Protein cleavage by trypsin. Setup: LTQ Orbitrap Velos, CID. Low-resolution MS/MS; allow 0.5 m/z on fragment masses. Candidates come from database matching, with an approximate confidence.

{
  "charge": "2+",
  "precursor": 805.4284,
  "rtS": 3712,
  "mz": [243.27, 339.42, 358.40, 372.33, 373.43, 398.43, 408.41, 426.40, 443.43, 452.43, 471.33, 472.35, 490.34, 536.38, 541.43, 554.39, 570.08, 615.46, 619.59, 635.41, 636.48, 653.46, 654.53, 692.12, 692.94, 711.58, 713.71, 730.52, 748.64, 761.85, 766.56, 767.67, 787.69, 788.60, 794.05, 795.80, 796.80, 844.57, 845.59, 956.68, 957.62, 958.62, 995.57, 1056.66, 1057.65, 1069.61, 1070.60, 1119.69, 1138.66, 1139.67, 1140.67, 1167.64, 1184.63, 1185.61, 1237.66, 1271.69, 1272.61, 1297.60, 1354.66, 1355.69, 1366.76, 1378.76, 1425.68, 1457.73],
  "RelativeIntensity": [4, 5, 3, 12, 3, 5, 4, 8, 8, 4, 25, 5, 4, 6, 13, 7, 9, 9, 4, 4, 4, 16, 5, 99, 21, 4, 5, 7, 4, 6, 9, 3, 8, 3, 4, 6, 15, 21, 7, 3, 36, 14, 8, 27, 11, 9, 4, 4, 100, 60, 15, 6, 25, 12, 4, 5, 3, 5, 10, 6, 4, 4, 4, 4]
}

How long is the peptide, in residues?
Length: 15 residues.

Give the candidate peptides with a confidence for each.
SPAGLQVLNDYLADK[Label:13C(6)]
Confidence: 0.99
Also possible: none

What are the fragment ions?
957.62 y8; 1056.66 y9; 1184.63 y10; 844.57 y7; 653.46 b7; 796.80 p-H2O 2+; 958.62 y8 isotope; 1185.61 y10 isotope; 1057.65 y9 isotope; 1354.66 y12; 766.56 b8; 615.46 y5; 995.57 b10; 426.40 b5; 554.39 b6; 730.52 y6; 845.59 y7 isotope; 1167.64 y10-NH3; 536.38 b6-H2O; 1355.69 y12 isotope; 339.42 y3; 654.53 b7 isotope; 1271.69 b12; 713.71 y13 2+; 398.43 a5; 748.64 b8-H2O; 635.41 b7-H2O; 408.41 b5-H2O; 1457.73 b14; 452.43 y4; 767.67 b8 isotope; 1272.61 b12 isotope

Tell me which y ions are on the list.
y3, y4, y5, y6, y7, y8, y9, y10, y12 and y13.

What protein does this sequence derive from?
Elongation factor 1-beta (EEF1B2, P24534), residues 8 to 22.